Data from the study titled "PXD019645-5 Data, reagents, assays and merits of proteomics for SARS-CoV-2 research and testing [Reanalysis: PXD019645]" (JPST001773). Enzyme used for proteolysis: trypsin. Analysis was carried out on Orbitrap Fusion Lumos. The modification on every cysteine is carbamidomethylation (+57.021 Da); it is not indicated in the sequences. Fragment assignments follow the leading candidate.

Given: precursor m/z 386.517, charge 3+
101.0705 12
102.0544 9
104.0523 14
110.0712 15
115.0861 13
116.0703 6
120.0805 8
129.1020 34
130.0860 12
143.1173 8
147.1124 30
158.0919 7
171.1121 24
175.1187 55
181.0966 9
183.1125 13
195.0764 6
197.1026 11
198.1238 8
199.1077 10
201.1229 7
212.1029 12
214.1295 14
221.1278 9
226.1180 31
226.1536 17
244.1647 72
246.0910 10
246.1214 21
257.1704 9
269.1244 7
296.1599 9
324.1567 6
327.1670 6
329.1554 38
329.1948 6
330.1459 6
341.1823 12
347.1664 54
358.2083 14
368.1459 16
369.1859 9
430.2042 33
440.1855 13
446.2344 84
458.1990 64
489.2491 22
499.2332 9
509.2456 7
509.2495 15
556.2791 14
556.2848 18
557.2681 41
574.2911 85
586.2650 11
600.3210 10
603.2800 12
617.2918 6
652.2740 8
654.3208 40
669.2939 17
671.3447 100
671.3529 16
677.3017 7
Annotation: [(147.1124, "y1 +K"), (244.1647, "y2 +P"), (358.2083, "y3 +N"), (489.2491, "y4 +M"), (214.1295, "b2 +GR"), (329.1554, "b3 +D"), (458.1990, "b4 +E"), (669.2939, "b6 +PN"), (129.1020, "y1-H2O"), (130.0860, "y1-NH3"), (226.1536, "y2-H2O"), (341.1823, "y3-NH3"), (586.2650, "y5-NH3"), (197.1026, "b2-NH3"), (440.1855, "b4-H2O"), (269.1244, "b5-H2O(2+)"), (430.2042, "a4"), (102.0544, "E immonium"), (104.0523, "M immonium")]
Interpretation: GRDEPNMNPK (prob. 0.99)
Modified residues: none | Molecular formula: C46H76N16O17S | Monoisotopic mass: 1156.5295 Da | Share of listed intensity explained: 33% | Backbone bonds with an ion: 7 of 9 | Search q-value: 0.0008 | Stretches of unproven order: G1-R2, P5-N6